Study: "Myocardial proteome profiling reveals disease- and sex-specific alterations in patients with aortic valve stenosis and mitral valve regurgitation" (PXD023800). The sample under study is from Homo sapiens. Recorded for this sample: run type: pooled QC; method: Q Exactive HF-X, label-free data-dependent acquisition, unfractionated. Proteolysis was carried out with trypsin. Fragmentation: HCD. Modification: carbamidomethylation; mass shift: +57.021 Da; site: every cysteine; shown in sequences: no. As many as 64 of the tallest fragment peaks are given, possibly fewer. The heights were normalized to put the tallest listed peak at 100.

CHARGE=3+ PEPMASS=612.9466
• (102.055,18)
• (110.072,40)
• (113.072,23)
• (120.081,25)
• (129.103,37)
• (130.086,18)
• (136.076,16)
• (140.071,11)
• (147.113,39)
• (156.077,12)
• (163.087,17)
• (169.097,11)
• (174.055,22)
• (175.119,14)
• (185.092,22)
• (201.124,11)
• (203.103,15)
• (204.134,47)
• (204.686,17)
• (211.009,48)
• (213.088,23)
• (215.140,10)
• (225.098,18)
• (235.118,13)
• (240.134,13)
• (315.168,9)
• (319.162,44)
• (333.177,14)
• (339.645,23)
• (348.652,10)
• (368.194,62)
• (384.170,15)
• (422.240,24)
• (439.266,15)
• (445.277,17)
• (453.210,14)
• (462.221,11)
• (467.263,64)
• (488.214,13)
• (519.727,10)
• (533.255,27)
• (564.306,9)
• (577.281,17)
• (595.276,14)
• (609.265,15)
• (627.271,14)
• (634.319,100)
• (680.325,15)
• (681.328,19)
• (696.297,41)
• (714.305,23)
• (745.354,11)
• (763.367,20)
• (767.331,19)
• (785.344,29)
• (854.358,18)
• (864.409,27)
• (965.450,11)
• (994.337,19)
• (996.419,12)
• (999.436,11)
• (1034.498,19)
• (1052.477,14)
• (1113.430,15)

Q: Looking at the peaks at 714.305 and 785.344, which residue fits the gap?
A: The match is alanine (A): gap 71.039, residue mass 71.037.

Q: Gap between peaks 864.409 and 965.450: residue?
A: The separation is 101.041, consistent with threonine (T) at residue mass 101.048.

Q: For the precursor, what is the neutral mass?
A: 1835.818 Da, i.e. (m/z − 1.00728) × 3.

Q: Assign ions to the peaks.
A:
147.113 → y1 +K
422.240 → y3 +FQ
634.319 → y5 +PD
763.367 → y6 +E
864.409 → y7 +T
965.450 → y8 +T
225.098 → b2 +HS
453.210 → b4 +LN(+0.98)
627.271 → b6 +SS
714.305 → b7 +S
785.344 → b8 +A
129.103 → y1-H2O
130.086 → y1-NH3
745.354 → y6-H2O
609.265 → b6-H2O
696.297 → b7-H2O
348.652 → b7-H2O++
767.331 → b8-H2O
384.170 → b8-H2O++
854.358 → b9-H2O
185.092 → PD-CO internal
201.124 → SL internal
203.103 → TT internal
213.088 → PD internal
488.214 → PDFQ internal
102.055 → imm(E)
110.072 → imm(H)
120.081 → imm(F)

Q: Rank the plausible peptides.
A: HSLN(+0.98)SSSASTTEPDFQK (98%)

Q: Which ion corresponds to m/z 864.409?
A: The peak at m/z 864.409 is assigned to y7, which represents the last 7 residues (TEPDFQK), charge 1+.

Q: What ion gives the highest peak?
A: The ion y5 gives the peak at m/z 634.319; it corresponds to the last 5 residues (PDFQK), charge 1+.

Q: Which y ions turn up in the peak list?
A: y1, y3, y5, y6, y7 and y8.